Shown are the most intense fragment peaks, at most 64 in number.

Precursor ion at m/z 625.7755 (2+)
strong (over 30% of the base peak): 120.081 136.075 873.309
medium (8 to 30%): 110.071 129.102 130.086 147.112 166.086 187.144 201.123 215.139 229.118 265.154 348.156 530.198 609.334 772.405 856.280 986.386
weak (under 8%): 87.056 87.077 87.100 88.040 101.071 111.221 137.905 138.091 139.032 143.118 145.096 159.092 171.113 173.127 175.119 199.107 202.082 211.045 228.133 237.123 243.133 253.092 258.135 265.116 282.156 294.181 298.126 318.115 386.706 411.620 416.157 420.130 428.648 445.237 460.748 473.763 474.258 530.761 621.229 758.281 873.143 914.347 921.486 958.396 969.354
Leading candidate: DHYNNNDIVF
Est. probability: 99%
Monoisotopic mass: 1249.5364 Da; Precursor mass error: +0.1 ppm; Cleavages seen: 7 of 9; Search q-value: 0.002; Organism: Flavobacterium johnsoniae; Precursor neutral mass: 1249.536 Da; Peptide ends: one end was not made by the enzyme
Peak identities: b7 (873.309), imm F (120.081), imm Y (136.075), y1 (166.086), int(DI) (229.118), b8 (986.386), y2 (265.154), b7-NH3 (856.280), int(DI-CO) (201.123), b4 (530.198), imm H (110.071), b2 (253.092), a8 (958.396), b3 (416.157), b7-NH3²⁺ (428.648), b6 (758.281), imm N (87.056), a1 (88.040)

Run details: The origin of the sample is Flavobacterium johnsoniae. Sample details: strain: CJ1827 (streptomycin-resistant derivative of ATCC 17061); material: cell lysate; medium: Casitone Yeast Extract (CYE); extract: anti-GFP co-immunoprecipitation after DSSO cross-linking. Proteolytic enzyme: trypsin. Measured on Q Exactive Plus. Fragment peaks have been charge-reduced to 1+ wherever their charge could be determined.